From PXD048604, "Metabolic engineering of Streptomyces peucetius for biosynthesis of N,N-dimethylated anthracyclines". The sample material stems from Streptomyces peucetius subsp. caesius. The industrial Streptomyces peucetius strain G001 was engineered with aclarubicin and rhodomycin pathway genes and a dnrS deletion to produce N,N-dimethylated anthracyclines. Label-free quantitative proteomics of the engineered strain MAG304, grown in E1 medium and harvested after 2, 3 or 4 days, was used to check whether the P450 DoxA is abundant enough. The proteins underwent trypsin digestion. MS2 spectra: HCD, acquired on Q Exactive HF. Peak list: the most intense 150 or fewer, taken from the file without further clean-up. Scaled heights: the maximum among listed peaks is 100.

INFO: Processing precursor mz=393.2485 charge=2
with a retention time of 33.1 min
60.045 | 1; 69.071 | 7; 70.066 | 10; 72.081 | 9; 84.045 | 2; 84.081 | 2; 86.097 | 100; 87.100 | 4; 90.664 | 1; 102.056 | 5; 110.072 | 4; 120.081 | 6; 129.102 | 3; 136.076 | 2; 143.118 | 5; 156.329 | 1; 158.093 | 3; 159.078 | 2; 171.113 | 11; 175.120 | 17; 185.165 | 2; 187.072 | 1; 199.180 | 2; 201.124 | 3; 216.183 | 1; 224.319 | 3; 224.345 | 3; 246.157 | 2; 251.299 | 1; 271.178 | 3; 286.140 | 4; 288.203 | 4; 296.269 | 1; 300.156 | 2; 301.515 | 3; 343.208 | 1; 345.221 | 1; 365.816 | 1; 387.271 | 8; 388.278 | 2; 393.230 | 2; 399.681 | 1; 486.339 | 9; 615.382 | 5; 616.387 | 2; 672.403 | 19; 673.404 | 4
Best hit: IGEVVLR
Conf.: 99%
Measured neutral mass: 784.482 Da
Interpreted peaks:
| m/z | ion |
|---|---|
| 72.081 | immonium V |
| 84.045 | immonium E-18 |
| 86.097 | immonium L/I |
| 87.100 | immonium L/I 13C |
| 102.056 | immonium E |
| 143.118 | a(2) |
| 158.093 | y(1)-17 |
| 159.078 | int GE-28 |
| 171.113 | b(2) |
| 175.120 | y(1) |
| 187.072 | int GE |
| 271.178 | y(2)-17 |
| 286.140 | int GEV |
| 288.203 | y(2) |
| 300.156 | b(3) |
| 387.271 | y(3) |
| 388.278 | y(3) 13C |
| 486.339 | y(4) |
| 615.382 | y(5) |
| 616.387 | y(5) 13C |
| 672.403 | y(6) |
| 673.404 | y(6) 13C |